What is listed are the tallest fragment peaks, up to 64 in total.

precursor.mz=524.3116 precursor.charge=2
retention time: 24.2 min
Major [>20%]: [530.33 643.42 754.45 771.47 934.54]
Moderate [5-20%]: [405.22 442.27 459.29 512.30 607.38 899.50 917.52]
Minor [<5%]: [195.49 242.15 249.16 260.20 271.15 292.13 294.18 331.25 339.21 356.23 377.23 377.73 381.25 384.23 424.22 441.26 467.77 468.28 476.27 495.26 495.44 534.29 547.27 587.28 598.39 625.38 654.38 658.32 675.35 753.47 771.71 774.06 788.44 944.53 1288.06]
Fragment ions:
y2 260.20
y4 459.29
y5 530.33
y6 643.42
y7 771.47
y8 934.54
y8^2 467.77
b3 405.22
b7 788.44
y4-NH3 442.27
y7-NH3 754.45
y8-NH3 917.52
a2 249.16
int. QI 242.15
int. YQ 292.13
int. IAQA 384.23
Proposed sequence: IYQIAQALK
P(correct): 0.99
PTMs: none
Bonds covered: 6 of 8
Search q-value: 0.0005
Neutral mass: 1046.609 Da

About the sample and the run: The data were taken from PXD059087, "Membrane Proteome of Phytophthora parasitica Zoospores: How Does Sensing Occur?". Species: Phytophthora nicotianae. Conditions of this sample: material: zoospore cell body membrane fraction; time: zoospore stage; medium: V8 liquid medium, then 2% water agar for 7 days, zoospores released in water; extract: membrane-enriched (Mem-PER), SDS-PAGE gel band in-gel tryptic digest. Peptides were generated by digestion with trypsin. The experiment used timsTOF Pro as its mass spectrometer.